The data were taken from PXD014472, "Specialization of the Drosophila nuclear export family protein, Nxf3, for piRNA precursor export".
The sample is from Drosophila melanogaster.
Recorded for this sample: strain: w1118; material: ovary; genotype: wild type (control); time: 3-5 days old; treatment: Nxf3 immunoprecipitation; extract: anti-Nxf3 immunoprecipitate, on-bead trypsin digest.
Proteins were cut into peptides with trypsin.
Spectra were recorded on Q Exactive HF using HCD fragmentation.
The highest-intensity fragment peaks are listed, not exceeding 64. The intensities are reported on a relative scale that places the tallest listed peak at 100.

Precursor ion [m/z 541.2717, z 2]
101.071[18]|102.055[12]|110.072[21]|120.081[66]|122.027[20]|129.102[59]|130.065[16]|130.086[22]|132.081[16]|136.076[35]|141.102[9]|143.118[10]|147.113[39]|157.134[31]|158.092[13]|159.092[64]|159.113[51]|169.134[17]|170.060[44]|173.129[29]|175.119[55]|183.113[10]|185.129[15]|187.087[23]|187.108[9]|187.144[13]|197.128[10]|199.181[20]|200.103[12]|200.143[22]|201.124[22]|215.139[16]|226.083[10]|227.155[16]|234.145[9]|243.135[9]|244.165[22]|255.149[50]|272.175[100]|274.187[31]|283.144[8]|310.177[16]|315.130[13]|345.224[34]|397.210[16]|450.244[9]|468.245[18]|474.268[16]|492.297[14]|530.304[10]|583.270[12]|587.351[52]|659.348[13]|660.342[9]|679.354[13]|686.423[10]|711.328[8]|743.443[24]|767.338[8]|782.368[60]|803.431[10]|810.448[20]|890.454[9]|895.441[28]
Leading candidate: WIAQDASYK
Certainty: high
Modifications: none | Theoretical neutral mass: 1080.5240 Da | Matched intensity: 34% | Bonds covered: 8 of 8 | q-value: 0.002 | Species: Drosophila melanogaster | Cleavage: one end was not made by the enzyme | Order taken from the database: none
Labelled peaks: 101.071 is imm(Q) | 129.102 is y1-H2O | 130.086 is y1-NH3 | 136.076 is imm(Y) | 147.113 is y1 | 159.092 is imm(W) | 272.175 is a2 | 310.177 is y2 | 315.130 is int. AQD | 397.210 is y3 | 468.245 is y4 | 583.270 is y5 | 711.328 is y6 | 782.368 is y7 | 895.441 is y8